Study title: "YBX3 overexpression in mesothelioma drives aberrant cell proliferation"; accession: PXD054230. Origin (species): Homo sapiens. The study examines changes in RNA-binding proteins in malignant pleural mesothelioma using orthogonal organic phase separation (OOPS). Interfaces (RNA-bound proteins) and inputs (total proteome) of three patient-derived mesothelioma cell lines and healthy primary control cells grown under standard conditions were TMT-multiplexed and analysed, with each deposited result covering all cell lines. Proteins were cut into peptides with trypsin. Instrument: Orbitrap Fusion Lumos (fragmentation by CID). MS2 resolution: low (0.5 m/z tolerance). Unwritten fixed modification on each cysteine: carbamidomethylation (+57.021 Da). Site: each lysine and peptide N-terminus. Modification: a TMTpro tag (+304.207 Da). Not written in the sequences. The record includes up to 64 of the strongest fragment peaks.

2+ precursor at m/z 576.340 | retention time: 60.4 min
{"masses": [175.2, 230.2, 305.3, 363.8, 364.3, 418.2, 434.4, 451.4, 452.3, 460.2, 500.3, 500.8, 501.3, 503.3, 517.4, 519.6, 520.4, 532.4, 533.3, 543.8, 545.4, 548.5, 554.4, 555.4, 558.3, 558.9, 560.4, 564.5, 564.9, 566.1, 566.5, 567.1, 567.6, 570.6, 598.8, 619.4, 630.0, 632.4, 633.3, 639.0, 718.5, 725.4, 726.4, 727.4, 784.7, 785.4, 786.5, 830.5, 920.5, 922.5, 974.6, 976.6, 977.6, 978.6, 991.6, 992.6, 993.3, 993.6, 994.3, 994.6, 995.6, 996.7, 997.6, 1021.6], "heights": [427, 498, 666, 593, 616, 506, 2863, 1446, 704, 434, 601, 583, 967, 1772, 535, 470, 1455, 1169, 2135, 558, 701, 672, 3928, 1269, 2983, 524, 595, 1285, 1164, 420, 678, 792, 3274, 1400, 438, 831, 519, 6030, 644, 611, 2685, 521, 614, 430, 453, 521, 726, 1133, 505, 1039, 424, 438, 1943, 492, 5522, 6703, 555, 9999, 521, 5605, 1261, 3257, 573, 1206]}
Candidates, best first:
1) EVVPTFR [0.95]
Modifications: only the fixed ones; Elemental formula: C47[13C]7H87N11[15N]2O14; Cleavages seen: 5 of 6; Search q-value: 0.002; Measured neutral mass: 1150.665 Da; Residues the ladder does not order: P4-T5
Fragment ions: 175.2 y1 +R, 520.4 y4 +PTF, 619.4 y5 +V, 718.5 y6 +V, 434.4 b1 +E, 533.3 b2 +V, 632.4 b3 +V, 830.5 b5 +PT, 977.6 b6 +F, 305.3 y2-NH3, 503.3 y4-NH3, 567.6 precursor-H2O++, 633.3 b3 isotope, 978.6 b6 isotope